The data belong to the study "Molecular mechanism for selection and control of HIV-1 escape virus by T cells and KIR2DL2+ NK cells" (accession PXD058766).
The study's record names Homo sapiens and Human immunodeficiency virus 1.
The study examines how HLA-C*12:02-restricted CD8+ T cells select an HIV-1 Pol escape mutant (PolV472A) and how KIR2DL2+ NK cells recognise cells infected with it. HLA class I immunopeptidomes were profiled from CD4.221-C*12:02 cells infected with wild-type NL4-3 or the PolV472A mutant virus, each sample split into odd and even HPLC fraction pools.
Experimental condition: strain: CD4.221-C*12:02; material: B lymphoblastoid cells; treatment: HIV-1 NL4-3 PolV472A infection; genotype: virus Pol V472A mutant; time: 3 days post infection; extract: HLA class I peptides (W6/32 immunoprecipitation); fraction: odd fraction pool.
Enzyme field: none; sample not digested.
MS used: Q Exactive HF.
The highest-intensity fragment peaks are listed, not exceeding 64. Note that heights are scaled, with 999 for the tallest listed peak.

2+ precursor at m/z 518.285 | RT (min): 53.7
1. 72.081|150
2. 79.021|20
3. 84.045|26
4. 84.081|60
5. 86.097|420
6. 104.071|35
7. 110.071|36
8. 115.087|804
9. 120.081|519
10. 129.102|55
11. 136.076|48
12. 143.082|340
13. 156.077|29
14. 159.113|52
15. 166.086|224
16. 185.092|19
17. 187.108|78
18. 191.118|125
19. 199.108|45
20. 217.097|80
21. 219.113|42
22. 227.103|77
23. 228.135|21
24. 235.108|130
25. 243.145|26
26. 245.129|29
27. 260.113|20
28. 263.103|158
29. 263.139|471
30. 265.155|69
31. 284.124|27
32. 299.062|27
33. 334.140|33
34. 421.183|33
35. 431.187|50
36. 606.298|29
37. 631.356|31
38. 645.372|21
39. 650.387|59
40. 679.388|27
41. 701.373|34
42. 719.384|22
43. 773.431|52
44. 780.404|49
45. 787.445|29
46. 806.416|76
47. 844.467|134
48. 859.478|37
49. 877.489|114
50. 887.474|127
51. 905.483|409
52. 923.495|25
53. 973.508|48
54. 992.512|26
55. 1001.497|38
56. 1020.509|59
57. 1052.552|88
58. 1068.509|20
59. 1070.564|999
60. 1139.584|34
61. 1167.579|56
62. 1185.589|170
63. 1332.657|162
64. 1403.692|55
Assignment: AAINKFQPF (99%)
Mods: none
Elemental formula: C50H74N12O12
Share of listed intensity explained: 41%
Bond coverage: 5 of 8
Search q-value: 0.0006
Organism: Homo sapiens
Observed mass: 1034.555 Da
Stretches of unproven order: N4-F6
Explained peaks: 84.045 immonium Q-NH3, 84.081 immonium K-NH3, 86.097 immonium L/I, 115.087 a(2), 120.081 immonium F, 143.082 b(2), 166.086 y(1), 245.129 y(2)-H2O, 263.139 y(2), 645.372 b(6), 773.431 b(7), 780.404 y(6)